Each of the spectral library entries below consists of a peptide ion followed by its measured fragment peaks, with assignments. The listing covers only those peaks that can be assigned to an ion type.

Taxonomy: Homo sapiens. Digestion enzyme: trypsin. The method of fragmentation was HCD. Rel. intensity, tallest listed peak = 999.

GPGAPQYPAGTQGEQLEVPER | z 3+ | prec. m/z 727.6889
127.0872[49] a_2,
136.0755[56] Imm-Y,
175.1192[501] y_1,
187.0720[79] internal GE,
212.1023[133] b_3,
226.1177[257] internal PQ,
243.1348[57] internal LE,
255.1442[367] a_4,
283.1403[354] b_4,
380.1950[72] b_5,
384.1857[238] y_3-NH3,
389.1813[247] internal PQY,
401.2150[999] y_3,
500.2811[824] y_4,
629.3274[844] y_5,
643.3174[96] y_11++,
671.3105[122] b_7,
742.4078[358] y_6,
751.3403[79] b_8-NH3,
853.4459[86] y_7-NH3,
870.4621[112] y_7,
1056.5350[278] y_9
ID confidence: confident

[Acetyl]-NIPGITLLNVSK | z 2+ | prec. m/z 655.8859
127.0864[84] internal PG-CO,
129.0655[45] a_1,
129.1020[178] y_1-H2O,
130.0858[91] y_1-NH3,
143.1172[24] internal GI-CO,
147.1121[183] y_1,
155.0808[597] internal PG,
157.0601[143] b_1,
171.1120[27] internal GI,
183.1486[70] internal IP-CO,
187.1433[50] internal IT-CO,
197.1272[45] internal IT-H2O,
200.1382[91] internal LN-CO,
211.1428[45] internal IP,
215.1377[62] internal IT,
228.1334[92] internal LN,
234.1447[214] y_2,
242.1487[164] a_2,
268.1642[275] internal IPG,
270.1438[191] b_2,
327.2007[44] internal LNV,
333.2125[55] y_3,
341.2161[56] internal LLN,
369.2127[127] internal PGIT,
447.2539[225] y_4,
464.2824[62] y_9-NH3++,
482.2958[107] internal PGITL,
512.3142[77] y_10-H2O++,
521.3163[999] y_10++,
560.3391[206] y_5,
577.8594[41] y_11++,
595.3795[95] internal PGITLL,
673.4220[222] y_6,
774.4678[640] y_7,
887.5571[175] y_8,
944.5742[463] y_9,
1024.5912[62] y_10-NH3,
1041.6251[867] y_10
ID confidence: confident

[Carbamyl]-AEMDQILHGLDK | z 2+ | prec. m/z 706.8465
101.0716[254] Imm-Q,
102.0555[617] Imm-E,
104.0533[410] Imm-M,
110.0717[414] Imm-H,
115.0506[876] b_1,
129.1026[652] y_1-H2O,
130.0865[301] y_1-NH3,
147.1130[532] y_1,
216.0984[131] a_2,
244.0931[999] b_2,
262.1398[347] y_2,
308.1698[135] internal LHG,
347.1374[81] a_3,
357.1769[125] internal DQI,
358.1053[171] internal EMD-H2O,
375.1331[339] b_3,
375.2248[81] y_3,
376.1201[121] internal EMD,
421.2556[96] internal ILHG,
423.1962[199] internal HGLD,
432.2457[670] y_4,
453.7590[114] y_8-NH3++,
490.1579[138] b_4,
504.1793[75] internal EMDQ,
519.7823[83] y_9++,
551.2986[139] y_5-H2O,
569.3051[824] y_5,
682.3900[621] y_6,
731.3074[74] b_6,
795.4792[284] y_7,
906.5044[250] y_8-NH3,
923.5372[180] y_8,
1038.5619[561] y_9,
1169.6068[321] y_10
ID confidence: confident

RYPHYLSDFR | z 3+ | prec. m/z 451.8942
110.0711[529] Imm-H,
112.0867[60] Imm-R-NH3,
120.0805[205] Imm-F,
129.1124[16] a_1,
136.0752[999] Imm-Y,
157.1078[16] y_1-H2O,
158.0916[50] y_1-NH3,
175.1183[165] y_1,
249.1582[98] internal YL-CO,
277.1531[39] internal YL,
277.6439[275] b_4++,
292.1756[16] a_2,
305.1591[59] y_2-NH3,
320.1703[117] b_2,
322.1859[655] y_2,
359.1746[80] b_5++,
400.1970[16] b_3-NH3,
417.2220[146] b_3,
516.7444[45] b_8++,
524.2435[197] y_4,
526.2869[125] a_4,
554.2807[538] b_4,
637.3266[239] y_5,
717.3369[36] b_5,
800.3899[175] y_6
ID confidence: confident